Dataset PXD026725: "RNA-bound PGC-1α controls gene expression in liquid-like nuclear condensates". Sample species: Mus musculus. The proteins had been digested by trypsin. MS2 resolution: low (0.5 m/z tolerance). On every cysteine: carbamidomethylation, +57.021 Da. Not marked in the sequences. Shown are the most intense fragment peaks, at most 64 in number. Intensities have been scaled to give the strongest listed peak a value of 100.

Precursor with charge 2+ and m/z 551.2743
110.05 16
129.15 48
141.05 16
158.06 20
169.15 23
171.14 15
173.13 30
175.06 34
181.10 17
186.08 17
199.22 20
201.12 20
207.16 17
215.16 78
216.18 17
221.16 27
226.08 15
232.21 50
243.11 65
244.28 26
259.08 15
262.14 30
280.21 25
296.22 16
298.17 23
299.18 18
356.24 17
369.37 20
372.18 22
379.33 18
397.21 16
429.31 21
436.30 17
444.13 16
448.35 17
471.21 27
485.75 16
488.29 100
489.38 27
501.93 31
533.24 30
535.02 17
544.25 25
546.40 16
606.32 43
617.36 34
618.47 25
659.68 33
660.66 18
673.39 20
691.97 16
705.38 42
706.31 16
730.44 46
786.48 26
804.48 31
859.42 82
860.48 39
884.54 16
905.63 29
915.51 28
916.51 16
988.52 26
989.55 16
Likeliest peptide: LEELEPESR (confidence 0.99)
Modifications: none
Formula: C46H76N12O19
Precursor error: -0.8 ppm
Explained intensity: 36%
Bonds covered: 7 of 8
From protein: Large ribosomal subunit protein mL54 (Mrpl54, Q9CPW3)
Residues: 104-112
Peak labels: {"175.06": "y1+", "215.16": "a2+", "243.11": "b2+", "262.14": "y2+", "372.18": "b3+", "471.21": "y4-NH3+", "488.29": "y4+", "489.38": "y4+ isotope", "617.36": "y5+", "730.44": "y6+", "859.42": "y7+", "860.48": "y7+ isotope", "988.52": "y8+", "989.55": "y8+ isotope"}